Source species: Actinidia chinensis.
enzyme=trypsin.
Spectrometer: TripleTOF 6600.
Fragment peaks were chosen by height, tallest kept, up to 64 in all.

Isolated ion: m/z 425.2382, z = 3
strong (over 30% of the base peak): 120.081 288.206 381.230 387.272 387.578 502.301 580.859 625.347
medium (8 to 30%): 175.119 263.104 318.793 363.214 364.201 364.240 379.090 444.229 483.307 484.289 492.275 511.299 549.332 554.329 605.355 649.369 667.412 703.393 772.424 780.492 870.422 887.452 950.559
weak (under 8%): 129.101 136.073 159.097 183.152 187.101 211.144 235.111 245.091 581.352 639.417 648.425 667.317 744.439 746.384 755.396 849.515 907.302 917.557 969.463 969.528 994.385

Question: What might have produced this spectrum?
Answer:
#1 LHLFNFDVIR: 99%

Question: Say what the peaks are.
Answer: 175.12 -> y1; 288.21 -> y2; 387.27 -> y3; 502.30 -> y4; 649.37 -> y5; 364.24 -> b3; 511.30 -> b4; 625.35 -> b5; 772.42 -> b6; 887.45 -> b7; 444.23 -> b7²⁺; 484.29 -> y4-H2O; 746.38 -> y6-NH3; 755.40 -> b6-NH3; 870.42 -> b7-NH3; 483.31 -> a4; 235.11 -> FD-CO internal; 263.10 -> FD internal; 120.08 -> Imm-F

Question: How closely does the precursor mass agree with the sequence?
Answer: Theoretical m/z = 425.2399, thus error = -4.0 ppm.